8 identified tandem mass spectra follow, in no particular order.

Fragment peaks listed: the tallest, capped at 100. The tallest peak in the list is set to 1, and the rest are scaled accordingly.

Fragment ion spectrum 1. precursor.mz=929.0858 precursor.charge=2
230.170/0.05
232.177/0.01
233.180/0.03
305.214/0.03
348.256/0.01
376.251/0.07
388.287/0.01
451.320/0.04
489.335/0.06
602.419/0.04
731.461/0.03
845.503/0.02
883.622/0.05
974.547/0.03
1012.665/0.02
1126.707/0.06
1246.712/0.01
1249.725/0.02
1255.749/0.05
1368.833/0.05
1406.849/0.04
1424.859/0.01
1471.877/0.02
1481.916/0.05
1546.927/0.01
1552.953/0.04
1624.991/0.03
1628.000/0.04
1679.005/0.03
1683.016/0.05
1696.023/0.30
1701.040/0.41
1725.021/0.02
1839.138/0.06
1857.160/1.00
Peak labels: 451.32 y1; 883.62 y2; 1012.67 y3; 1126.71 y4; 1255.75 y5; 1368.83 y6; 1481.92 y7; 376.25 b1; 489.34 b2; 602.42 b3; 731.46 b4; 845.50 b5; 974.55 b6; 1406.85 b7; 348.26 a1; 1857.16 precursor; 305.21 tag ion
Putative peptide: [+304.2071]-ALLENEK[+304.2071]K[+304.2071] (99%)
Explained intensity: 59%
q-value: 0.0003
Protein match: Moesin (MSN, A0A9F2WEY8)
Order not shown by the fragments: none

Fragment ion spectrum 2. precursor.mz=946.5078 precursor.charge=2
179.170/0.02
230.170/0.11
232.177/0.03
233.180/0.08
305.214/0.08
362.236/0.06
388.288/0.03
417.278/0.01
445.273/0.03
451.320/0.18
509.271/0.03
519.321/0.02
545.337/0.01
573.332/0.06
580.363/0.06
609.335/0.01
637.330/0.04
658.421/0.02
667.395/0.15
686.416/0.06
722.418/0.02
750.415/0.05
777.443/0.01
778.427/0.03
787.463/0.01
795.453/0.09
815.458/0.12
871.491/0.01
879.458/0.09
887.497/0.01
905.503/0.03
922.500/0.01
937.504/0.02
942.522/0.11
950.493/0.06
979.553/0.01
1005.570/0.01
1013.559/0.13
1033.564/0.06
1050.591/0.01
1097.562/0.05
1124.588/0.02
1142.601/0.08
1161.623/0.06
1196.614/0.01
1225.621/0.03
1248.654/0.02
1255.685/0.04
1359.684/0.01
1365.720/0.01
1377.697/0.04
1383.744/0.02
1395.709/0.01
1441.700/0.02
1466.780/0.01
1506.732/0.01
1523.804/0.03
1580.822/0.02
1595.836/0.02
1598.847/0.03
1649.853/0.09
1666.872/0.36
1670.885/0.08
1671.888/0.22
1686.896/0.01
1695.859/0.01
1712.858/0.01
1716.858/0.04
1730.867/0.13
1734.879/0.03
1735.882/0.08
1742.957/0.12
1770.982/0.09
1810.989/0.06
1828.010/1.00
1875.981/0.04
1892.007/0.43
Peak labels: 451.32 y1; 580.36 y2; 667.40 y3; 795.45 y4; 942.52 y5; 1013.56 y6; 1142.60 y7; 1255.69 y8; 1383.74 y9; 362.24 b1; 509.27 b2; 637.33 b3; 750.42 b4; 879.46 b5; 950.49 b6; 1097.56 b7; 1225.62 b8; 1441.70 b10; 777.44 y4-H2O; 778.43 y4-NH3; 1124.59 y7-H2O; 1466.78 y10-CH4SO; 445.27 b2-CH4SO; 573.33 b3-CH4SO; 686.42 b4-CH4SO; 815.46 b5-CH4SO; 1033.56 b7-CH4SO; 1161.62 b8-CH4SO; 1248.65 b9-CH4SO; 1377.70 b10-CH4SO; 609.34 a3; 722.42 a4; 922.50 a6; 937.50 precursor-H2O^2; 1892.01 precursor; 305.21 tag ion
Putative peptide: [+304.2071]-GM[+15.9949]QLEAFQSEK[+304.2071] (99%)
Explained intensity: 45%
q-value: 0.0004
Protein match: Xin actin-binding repeat-containing protein 2 (XIRP2, A0A9F2R0K0)
Order not shown by the fragments: none

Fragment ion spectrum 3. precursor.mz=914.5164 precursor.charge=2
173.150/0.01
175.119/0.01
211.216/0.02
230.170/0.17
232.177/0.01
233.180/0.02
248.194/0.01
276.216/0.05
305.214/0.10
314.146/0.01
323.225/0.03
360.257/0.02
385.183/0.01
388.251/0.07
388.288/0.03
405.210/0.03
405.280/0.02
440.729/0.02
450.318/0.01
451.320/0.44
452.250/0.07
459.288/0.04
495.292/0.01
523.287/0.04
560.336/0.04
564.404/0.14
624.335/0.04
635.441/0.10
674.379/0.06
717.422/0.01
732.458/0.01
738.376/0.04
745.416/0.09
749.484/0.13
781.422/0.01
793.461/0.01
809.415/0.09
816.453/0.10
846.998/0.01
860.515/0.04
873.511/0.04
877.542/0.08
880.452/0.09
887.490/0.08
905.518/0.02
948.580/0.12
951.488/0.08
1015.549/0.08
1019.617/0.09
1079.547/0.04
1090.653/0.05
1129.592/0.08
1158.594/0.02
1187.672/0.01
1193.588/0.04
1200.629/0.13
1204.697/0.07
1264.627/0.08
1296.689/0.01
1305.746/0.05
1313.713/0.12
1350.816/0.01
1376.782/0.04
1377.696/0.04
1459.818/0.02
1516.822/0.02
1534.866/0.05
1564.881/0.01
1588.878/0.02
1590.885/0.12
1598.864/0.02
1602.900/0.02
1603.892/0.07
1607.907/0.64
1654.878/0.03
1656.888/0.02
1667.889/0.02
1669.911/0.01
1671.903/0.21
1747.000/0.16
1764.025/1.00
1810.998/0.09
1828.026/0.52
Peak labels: 451.32 y1; 564.40 y2; 635.44 y3; 749.48 y4; 877.54 y5; 948.58 y6; 1019.62 y7; 1090.65 y8; 1204.70 y9; 1305.75 y10; 1376.78 y11; 452.25 b1; 523.29 b2; 624.34 b3; 738.38 b4; 809.42 b5; 880.45 b6; 951.49 b7; 1079.55 b8; 1193.59 b9; 1264.63 b10; 732.46 y4-NH3; 860.52 y5-NH3; 1187.67 y9-NH3; 459.29 b2-CH4SO; 560.34 b3-CH4SO; 674.38 b4-CH4SO; 745.42 b5-CH4SO; 816.45 b6-CH4SO; 887.49 b7-CH4SO; 1015.55 b8-CH4SO; 1129.59 b9-CH4SO; 1200.63 b10-CH4SO; 1313.71 b11-CH4SO; 495.29 a2; 781.42 a5; 905.52 precursor-H2O^2; 1828.03 precursor; 314.15 internal-AQN; 385.18 internal-AAQN; 305.21 tag ion
Putative peptide: [+304.2071]-M[+15.9949]ATNAAAQNAIK[+304.2071] (99%)
Explained intensity: 52%
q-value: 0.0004
Protein match: Talin-1 isoform X1 (TLN1, A0A9F2WIY9)
Order not shown by the fragments: none

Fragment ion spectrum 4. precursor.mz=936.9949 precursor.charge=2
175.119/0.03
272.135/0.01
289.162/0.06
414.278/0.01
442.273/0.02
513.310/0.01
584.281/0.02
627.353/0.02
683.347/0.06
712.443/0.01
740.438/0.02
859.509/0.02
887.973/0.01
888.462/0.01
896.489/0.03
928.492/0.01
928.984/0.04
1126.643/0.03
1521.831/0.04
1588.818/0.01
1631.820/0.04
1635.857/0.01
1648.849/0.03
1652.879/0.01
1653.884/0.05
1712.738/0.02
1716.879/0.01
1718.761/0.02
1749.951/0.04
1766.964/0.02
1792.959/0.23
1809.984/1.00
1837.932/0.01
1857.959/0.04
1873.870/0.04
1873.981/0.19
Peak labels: 175.12 y1; 289.16 y2; 683.35 y6; 442.27 b1; 513.31 b2; 627.35 b3; 740.44 b4; 272.14 y2-NH3; 1126.64 b7-CH4SO; 414.28 a1; 712.44 a4
Putative peptide: [+304.2071]-HANIFM[+15.9949]RPPAENR (90%)
Explained intensity: 13%
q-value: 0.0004
Protein match: Matrix Gla protein (MGP, A0A9F2PLX0)
Order not shown by the fragments: F5-R7, P8-E11

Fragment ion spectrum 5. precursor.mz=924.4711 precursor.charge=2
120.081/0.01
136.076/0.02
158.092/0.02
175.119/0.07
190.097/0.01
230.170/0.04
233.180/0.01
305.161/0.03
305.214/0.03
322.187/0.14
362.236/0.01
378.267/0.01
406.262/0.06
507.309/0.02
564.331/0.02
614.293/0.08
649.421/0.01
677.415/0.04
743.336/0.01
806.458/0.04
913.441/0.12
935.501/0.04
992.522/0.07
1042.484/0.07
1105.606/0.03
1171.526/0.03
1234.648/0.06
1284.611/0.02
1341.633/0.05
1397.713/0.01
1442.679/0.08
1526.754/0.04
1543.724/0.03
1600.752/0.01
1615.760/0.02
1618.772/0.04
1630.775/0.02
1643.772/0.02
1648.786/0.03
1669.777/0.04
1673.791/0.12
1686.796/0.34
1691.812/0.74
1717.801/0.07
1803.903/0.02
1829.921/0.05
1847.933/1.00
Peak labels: 175.12 y1; 322.19 y2; 614.29 y4; 743.34 y5; 913.44 y7; 1042.48 y8; 1171.53 y9; 1284.61 y10; 1341.63 y11; 1442.68 y12; 406.26 b1; 507.31 b2; 564.33 b3; 677.42 b4; 806.46 b5; 935.50 b6; 992.52 b7; 1105.61 b8; 1234.65 b9; 1397.71 b10; 1526.75 b11; 158.09 y1-NH3; 305.16 y2-NH3; 378.27 a1; 649.42 a4; 1847.93 precursor; 120.08 imm. F; 136.08 imm. Y; 305.21 tag ion
Putative peptide: [+304.2071]-TTGLEEGLEYEFR (99%)
Explained intensity: 58%
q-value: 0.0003
Protein match: Titin (TTN, A0A9F5I8Y1)
Order not shown by the fragments: none

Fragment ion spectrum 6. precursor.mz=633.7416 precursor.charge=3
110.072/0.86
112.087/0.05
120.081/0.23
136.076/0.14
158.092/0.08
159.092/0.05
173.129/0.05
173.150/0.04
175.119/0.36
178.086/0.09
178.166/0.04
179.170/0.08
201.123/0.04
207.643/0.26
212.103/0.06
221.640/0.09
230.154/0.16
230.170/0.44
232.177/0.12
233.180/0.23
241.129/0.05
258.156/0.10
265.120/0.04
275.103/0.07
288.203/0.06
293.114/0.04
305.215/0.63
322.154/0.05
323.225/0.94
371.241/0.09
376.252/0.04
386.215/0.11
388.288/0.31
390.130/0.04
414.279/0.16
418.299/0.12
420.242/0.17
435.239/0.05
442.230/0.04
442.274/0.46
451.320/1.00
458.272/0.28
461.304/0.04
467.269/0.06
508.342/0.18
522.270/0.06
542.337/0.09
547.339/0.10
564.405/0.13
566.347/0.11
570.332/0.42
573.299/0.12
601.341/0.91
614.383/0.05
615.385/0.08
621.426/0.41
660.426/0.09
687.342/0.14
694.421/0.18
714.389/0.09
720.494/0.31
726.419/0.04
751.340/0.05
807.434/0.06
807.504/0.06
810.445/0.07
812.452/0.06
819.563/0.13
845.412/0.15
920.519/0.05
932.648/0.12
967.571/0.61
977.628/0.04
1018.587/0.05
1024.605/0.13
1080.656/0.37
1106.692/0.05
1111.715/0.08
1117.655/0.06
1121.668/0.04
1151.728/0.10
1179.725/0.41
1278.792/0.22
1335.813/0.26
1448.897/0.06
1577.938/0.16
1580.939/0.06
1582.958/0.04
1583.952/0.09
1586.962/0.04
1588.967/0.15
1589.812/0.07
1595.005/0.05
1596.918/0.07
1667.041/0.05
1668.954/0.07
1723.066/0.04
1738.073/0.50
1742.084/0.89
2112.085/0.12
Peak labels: 451.32 y1; 564.41 y2; 621.43 y3; 720.49 y4; 819.56 y5; 932.65 y6; 420.24 b1; 967.57 b3; 1080.66 b4; 1179.73 b5; 1278.79 b6; 1335.81 b7; 1448.90 b8; 1151.73 a5; 305.22 tag ion
Putative peptide: [+304.2071]-DK[+304.2071]DIVVGIK[+304.2071] (99%)
Explained intensity: 28%
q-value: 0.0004
Protein match: Fructose-bisphosphate aldolase (ALDOC, A0A9F2RCU9)
Order not shown by the fragments: K2-D3

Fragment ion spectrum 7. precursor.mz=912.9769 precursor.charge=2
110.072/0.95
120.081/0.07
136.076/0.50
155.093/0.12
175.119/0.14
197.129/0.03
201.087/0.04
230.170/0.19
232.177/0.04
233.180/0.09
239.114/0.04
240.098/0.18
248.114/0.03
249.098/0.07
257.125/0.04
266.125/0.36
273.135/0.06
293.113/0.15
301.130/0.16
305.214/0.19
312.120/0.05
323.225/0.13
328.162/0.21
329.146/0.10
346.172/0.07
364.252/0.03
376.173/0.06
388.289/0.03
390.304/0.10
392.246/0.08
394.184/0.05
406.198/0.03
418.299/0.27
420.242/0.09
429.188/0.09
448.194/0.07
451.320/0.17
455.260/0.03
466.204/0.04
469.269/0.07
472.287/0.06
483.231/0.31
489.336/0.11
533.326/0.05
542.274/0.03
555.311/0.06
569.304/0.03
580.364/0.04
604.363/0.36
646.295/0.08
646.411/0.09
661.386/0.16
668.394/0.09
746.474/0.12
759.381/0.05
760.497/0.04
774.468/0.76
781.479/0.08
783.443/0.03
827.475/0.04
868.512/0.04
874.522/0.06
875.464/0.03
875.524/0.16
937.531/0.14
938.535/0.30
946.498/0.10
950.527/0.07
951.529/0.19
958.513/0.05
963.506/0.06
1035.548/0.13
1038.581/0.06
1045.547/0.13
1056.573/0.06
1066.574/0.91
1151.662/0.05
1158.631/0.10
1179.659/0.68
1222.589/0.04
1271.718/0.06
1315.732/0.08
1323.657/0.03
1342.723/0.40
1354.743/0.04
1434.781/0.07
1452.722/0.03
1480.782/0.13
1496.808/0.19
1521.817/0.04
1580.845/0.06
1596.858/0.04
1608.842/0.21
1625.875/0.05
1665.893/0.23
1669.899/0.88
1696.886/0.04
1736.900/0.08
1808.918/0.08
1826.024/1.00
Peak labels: 346.17 y3; 483.23 y4; 646.30 y5; 759.38 y6; 418.30 b1; 489.34 b2; 604.36 b3; 661.39 b4; 774.47 b5; 937.53 b6; 1066.57 b7; 1179.66 b8; 1342.72 b9; 201.09 y2-NH3; 328.16 y3-H2O; 329.15 y3-NH3; 466.20 y4-NH3; 390.30 a1; 746.47 a5; 1038.58 a7; 1151.66 a8; 257.13 internal-QQ; 266.13 internal-HQ; 273.14 internal-YH-CO; 293.11 internal-YE; 301.13 internal-YH; 394.18 internal-HQQ; 406.20 internal-LYE; 429.19 internal-YHQ; 542.27 internal-LYHQ; 110.07 imm. H; 136.08 imm. Y; 305.21 tag ion
Putative peptide: [+304.2071]-LADGLYELYHQQA (99%)
Explained intensity: 51%
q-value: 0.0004
Protein match: ADP-ribosylhydrolase ARH3 (ADPRHL2, A0A9F2RF14)
Order not shown by the fragments: Q11-A13

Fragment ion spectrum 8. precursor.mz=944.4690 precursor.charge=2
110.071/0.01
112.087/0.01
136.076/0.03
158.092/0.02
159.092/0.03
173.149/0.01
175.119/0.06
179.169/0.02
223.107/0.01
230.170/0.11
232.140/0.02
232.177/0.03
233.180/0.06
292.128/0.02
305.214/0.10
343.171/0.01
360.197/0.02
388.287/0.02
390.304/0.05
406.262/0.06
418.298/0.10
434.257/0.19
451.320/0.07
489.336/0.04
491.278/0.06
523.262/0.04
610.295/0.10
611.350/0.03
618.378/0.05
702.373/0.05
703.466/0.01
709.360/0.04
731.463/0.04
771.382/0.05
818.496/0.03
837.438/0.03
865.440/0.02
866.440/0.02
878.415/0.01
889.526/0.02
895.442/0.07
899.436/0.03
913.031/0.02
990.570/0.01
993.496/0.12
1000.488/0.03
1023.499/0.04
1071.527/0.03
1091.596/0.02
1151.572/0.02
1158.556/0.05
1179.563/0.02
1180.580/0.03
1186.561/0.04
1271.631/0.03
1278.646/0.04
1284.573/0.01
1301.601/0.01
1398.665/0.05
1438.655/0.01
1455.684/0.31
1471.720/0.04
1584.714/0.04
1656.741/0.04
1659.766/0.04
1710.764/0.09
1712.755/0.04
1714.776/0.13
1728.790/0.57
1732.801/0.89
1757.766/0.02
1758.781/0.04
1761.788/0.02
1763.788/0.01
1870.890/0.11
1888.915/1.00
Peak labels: 175.12 y1; 232.14 y2; 360.20 y3; 523.26 y4; 610.30 y5; 709.36 y6; 895.44 y7; 1023.50 y8; 1186.56 y9; 434.26 b1; 491.28 b2; 702.37 b4; 865.44 b5; 993.50 b6; 1278.65 b8; 158.09 y1-NH3; 343.17 y3-NH3; 878.42 y7-NH3; 406.26 a1; 837.44 a5; 112.09 imm. R-NH3; 136.08 imm. Y; 159.09 imm. W; 305.21 tag ion; 866.44 b5 M+1
Putative peptide: [+304.2071]-EGPNYQWVSYQGR (99%)
Explained intensity: 21%
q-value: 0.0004
Protein match: Semaphorin-3B (SEMA3B, A0A9F2R7E5)
Order not shown by the fragments: P3-N4

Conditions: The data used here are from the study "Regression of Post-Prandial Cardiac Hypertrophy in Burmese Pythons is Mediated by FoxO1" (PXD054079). Sample origin: Python bivittatus. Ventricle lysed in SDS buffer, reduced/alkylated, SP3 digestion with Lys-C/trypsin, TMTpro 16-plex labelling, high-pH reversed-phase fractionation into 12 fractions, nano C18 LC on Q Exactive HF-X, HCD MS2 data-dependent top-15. Peptides were generated by digestion with trypsin. Recorded on Q Exactive HF-X. Note that fragments of known charge are reported as if singly charged.